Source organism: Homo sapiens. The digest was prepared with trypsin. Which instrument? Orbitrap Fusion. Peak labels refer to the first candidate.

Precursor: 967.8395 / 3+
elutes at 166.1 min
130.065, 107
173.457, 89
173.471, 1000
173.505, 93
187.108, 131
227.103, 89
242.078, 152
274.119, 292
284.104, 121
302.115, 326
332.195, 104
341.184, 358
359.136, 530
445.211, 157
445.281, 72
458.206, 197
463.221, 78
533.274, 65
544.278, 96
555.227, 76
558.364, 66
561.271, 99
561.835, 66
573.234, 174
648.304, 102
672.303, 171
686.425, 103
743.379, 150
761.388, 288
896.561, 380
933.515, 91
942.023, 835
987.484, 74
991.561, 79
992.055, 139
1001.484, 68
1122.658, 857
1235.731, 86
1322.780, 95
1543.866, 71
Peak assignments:
332.195  y3 +NAK
445.281  y4 +L
558.364  y5 +L
686.425  y6 +Q
896.561  y8 +PI
1122.658  y10 +PE
561.835  y10++
1322.780  y12 +SL
942.023  y17++
991.561  y18++ +V
302.115  b2 +DW
359.136  b3 +G
458.206  b4 +V
573.234  b5 +D
672.303  b6 +V
933.515  y17-NH3++
284.104  b2-H2O
555.227  b5-H2O
1001.484  b9-H2O
274.119  a2
227.103  internal-PE
341.184  internal-PGK(cm)
463.221  internal-DVFT
561.271  internal-PGK(cm)GY
648.304  internal-PGK(cm)GYS
992.055  y18++ isotope
Potential peptides: {"DWGVDVFTVPGK(cm)GYSLPEPIQLLNAK": 0.70}
Neutral mass: 2900.497 Da